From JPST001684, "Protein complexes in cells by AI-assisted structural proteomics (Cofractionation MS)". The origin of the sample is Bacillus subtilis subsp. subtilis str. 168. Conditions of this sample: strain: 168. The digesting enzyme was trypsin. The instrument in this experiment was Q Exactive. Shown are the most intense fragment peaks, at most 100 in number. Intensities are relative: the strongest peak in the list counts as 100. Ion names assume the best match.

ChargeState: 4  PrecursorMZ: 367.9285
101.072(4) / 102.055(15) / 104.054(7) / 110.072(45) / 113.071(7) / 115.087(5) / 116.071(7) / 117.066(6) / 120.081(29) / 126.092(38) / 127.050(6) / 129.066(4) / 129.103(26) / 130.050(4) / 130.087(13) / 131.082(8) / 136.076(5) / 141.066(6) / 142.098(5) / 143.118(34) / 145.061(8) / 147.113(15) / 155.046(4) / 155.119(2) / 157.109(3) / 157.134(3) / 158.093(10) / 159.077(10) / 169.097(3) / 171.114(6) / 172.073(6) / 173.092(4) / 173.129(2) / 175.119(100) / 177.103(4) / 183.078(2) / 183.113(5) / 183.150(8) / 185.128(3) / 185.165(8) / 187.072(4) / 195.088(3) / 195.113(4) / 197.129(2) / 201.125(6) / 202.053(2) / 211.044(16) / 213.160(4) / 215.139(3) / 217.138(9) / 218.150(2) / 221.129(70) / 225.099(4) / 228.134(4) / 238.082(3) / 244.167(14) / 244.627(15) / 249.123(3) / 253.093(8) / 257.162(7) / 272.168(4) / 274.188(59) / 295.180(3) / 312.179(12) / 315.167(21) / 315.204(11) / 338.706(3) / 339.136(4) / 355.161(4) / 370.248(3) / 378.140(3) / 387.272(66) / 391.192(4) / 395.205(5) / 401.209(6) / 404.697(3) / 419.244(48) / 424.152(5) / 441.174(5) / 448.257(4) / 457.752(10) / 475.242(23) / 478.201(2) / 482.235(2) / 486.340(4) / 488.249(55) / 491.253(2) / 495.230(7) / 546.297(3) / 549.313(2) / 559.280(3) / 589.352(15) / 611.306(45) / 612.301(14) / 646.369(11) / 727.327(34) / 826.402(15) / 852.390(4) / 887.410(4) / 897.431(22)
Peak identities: 175.119 is y1 +R; 312.179 is y2 +H; 475.242 is y3 +Y; 612.301 is y4 +H; 727.327 is y5 +D; 826.402 is y6 +V; 897.431 is y7 +A; 159.077 is b2 +GT; 157.109 is y1-H2O; 158.093 is y1-NH3; 355.161 is y5-H2O²⁺; 404.697 is y6-H2O²⁺; 141.066 is b2-H2O; 441.174 is b5-H2O; 131.082 is a2; 102.055 is immonium E; 110.072 is immonium H; 136.076 is immonium Y
Assignment: GTNGEIAVDHYHR (confident)
Molecular formula: C62H93N21O21; Calculated mass: 1467.6855 Da; Intensity explained: 27%; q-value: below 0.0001; Protein match: Aryl-phospho-beta-D-glucosidase BglC (bglC, P42403); Observed mass: 1467.685 Da; Order taken from the database: G1-T2, N3-I6